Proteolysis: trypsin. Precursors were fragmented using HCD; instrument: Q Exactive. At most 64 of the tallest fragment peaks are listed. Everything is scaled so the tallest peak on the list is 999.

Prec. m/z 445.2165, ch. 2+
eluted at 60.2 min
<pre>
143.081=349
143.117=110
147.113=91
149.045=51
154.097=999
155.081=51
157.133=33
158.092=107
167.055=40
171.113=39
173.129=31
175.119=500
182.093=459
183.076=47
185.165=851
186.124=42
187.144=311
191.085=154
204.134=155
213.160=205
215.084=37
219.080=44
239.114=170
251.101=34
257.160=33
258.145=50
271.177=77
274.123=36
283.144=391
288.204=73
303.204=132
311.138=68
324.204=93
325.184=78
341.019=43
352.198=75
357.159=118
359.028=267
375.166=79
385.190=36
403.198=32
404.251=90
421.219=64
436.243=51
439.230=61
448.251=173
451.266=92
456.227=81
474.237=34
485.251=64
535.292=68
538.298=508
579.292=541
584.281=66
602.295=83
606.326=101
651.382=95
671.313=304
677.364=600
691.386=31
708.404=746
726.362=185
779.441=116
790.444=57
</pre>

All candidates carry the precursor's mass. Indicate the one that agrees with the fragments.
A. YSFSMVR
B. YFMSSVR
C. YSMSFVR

Chosen: B (YFMSSVR).

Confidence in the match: near certain
Fragment matches: y1+ (175.12), y4+ (448.25), y5+ (579.29), y6+ (726.36), b2+ (311.14), y1-NH3+ (158.09), y2-NH3+ (257.16), a2+ (283.14)
Probable second peptide in the scan: VIAAMTVGK (2+), giving y1+ (147.11), y2+ (204.13), b2+ (213.16), y3+ (303.20), y4+ (404.25), y5+ (535.29), y6+ (606.33), y7+ (677.36), y8+ (790.44)